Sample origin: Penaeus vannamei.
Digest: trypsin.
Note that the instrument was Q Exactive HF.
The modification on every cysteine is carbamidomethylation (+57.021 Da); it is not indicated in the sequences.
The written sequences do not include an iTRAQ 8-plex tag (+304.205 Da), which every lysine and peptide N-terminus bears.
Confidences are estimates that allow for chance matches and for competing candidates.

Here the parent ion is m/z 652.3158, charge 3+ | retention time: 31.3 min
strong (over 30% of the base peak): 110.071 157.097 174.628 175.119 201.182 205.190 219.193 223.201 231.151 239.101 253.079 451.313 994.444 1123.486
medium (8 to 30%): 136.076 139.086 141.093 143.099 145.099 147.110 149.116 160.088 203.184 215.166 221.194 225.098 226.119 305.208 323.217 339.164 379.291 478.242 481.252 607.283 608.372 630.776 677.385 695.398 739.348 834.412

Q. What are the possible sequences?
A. RFSHECNLEMTAR 99%

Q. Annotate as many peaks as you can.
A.
- imm. H, 110.071
- y8, 994.444
- y1, 175.119
- y9, 1123.486
- b2, 608.372
- y4, 478.242
- y7, 834.412
- y5, 607.283
- y10^2, 630.776